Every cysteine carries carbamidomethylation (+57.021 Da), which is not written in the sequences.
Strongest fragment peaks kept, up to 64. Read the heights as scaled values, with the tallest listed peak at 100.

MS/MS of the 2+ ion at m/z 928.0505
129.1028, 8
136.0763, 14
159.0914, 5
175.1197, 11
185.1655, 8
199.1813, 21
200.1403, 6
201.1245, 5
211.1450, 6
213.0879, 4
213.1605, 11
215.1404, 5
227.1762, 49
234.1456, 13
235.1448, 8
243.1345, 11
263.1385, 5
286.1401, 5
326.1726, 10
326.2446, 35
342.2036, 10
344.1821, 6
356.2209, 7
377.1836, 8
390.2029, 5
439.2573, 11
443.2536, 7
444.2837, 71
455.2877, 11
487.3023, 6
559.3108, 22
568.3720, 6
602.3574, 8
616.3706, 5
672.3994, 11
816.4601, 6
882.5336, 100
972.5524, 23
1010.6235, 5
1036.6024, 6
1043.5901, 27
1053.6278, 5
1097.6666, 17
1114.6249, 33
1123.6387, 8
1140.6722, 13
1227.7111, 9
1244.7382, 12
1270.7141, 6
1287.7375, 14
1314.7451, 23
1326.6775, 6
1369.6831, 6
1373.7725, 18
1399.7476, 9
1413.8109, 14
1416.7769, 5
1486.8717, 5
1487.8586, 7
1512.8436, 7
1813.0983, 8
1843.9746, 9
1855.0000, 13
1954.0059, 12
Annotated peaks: {"234.1456": "y2", "444.2837": "y4", "559.3108": "y5", "672.3994": "y6", "882.5336": "y8", "1053.6278": "y9", "1140.6722": "y10", "1287.7375": "y11", "1416.7769": "y12", "227.1762": "b2", "326.2446": "b3", "568.3720": "b5", "129.1028": "y1-18", "1036.6024": "y9-17", "1123.6387": "y10-17", "1270.7141": "y11-17", "1399.7476": "y12-17", "1512.8436": "y13-17", "199.1813": "a2", "185.1655": "int. LV-28", "201.1245": "int. LS", "211.1450": "int. PI", "213.0879": "int. DP", "213.1605": "int. LV", "215.1404": "int. LE-28", "243.1345": "int. LE", "326.1726": "int. IDP", "342.2036": "int. VLE", "390.2029": "int. LEF", "439.2573": "int. PIID", "455.2877": "int. LVLE"}
Ranked matches: {"LLVLEFSK(carb)PIIDPLSK": "90%"}
Modifications: carbamylation on K8 | Chemical formula: C88H147N19O24 | Monoisotopic mass: 1854.0866 Da | Error: -0.1 ppm | Intensity explained: 59% | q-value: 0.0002 | Protein: Ubiquinone/menaquinone biosynthesis C-methyltransferase UbiE (ubiE, A0A157HZK0) | Position in protein: 166-181 | Order not shown by the fragments: P9-I10, P13-L14, S15-K16

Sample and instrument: This sample is of Enterobacter cloacae origin. Sample details: strain: ATCC 23355; material: cell lysate; extract: streptavidin enrichment of click-labelled proteins. The peptides result from digestion with trypsin. Which instrument? Q Exactive Plus. Processing: isotope clusters collapsed and converted to charge 1; other peaks left as measured.